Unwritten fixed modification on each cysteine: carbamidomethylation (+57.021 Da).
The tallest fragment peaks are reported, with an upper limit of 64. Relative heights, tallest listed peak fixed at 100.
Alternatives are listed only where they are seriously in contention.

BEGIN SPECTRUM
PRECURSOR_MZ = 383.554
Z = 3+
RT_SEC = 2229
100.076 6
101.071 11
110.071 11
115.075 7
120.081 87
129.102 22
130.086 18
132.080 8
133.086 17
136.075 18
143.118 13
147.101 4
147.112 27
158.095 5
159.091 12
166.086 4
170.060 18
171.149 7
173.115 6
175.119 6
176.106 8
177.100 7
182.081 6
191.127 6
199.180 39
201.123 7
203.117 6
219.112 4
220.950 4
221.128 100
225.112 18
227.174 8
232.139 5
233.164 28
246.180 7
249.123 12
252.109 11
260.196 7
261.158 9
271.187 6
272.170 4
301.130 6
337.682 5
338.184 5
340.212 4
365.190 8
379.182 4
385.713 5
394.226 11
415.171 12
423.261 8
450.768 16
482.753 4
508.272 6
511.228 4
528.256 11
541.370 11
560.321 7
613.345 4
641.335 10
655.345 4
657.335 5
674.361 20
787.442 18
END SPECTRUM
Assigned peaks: y1 (147.112) | y2 (260.196) | y3 (423.261) | y4 (560.321) | y5 (674.361) | y5(2+) (337.682) | y6 (787.442) | y6(2+) (394.226) | y7(2+) (450.768) | b2 (249.123) | y1-18 (129.102) | y1-17 (130.086) | y5-17 (657.335) | y6-17(2+) (385.713) | a2 (221.128) | internal LL-28 (199.180) | internal LL (227.174) | internal FL-28 (233.164) | internal NH (252.109) | internal FL (261.158) | internal HY (301.130) | internal LNH (365.190) | internal NHY (415.171) | internal LNHY (528.256) | Imm-H (110.071) | Imm-F (120.081) | Imm-Y (136.075)
Proposed peptide: TFLLNHYLK [confident, 99%]
Modified residues: none | Bond coverage: 7 of 8 | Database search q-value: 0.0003 | Specificity: one end was not made by the enzyme

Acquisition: Organism of origin: Arabidopsis thaliana. The study looks for proteins that interact with QQS in Arabidopsis anthers at flower stages 12-15. Anthers from plants overexpressing tagged QQS (35S:QQS-Flag or 35S:QQS-GFP) and from wild type were immunoprecipitated with anti-FLAG or anti-GFP and analysed by MS. Wild type serves as the background control for each tag. Experimental condition: material: anthers; time: flower stage 12-15; genotype: wild type; extract: anti-FLAG immunoprecipitation. Proteolysis was carried out with trypsin. Instrument: LTQ; fragmentation: HCD.